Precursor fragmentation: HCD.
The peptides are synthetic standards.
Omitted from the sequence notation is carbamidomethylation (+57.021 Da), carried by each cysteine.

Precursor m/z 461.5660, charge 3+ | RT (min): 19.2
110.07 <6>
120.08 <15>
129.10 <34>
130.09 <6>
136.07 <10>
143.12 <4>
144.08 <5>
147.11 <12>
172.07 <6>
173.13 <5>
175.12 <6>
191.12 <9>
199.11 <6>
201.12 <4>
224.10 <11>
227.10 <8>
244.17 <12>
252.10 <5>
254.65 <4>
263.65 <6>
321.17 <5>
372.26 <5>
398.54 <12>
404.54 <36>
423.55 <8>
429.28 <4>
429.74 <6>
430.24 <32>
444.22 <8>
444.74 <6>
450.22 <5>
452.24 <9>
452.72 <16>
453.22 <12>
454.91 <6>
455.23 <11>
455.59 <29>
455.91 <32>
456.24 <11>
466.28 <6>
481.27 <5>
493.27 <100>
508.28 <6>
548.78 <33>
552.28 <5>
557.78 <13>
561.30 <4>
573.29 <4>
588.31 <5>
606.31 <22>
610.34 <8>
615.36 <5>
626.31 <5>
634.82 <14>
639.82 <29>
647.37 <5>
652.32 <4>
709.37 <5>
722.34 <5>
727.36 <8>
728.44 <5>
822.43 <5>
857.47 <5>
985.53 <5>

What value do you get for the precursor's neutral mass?
Take the m/z, subtract 1.00728, multiply what remains by 3, and you get 1381.676 Da.

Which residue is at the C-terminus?
It is arginine (R).

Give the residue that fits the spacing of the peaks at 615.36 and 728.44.
The separation is 113.08, consistent with leucine or isoleucine (L/I) at residue mass 113.08.

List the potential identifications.
  NGPEPCLGKPGTR [99%]

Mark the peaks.
a2	144.08
b2	172.07
y1	175.12
b3-NH3	252.10
y11+++	404.54
y12+++	423.55
y4	430.24
y8++	444.74
y9++	493.27
y10-H2O++	548.78
y10++	557.78
y11++	606.31
y6	615.36
y12-NH3++	626.31
y12++	634.82
y7	728.44
y9	985.53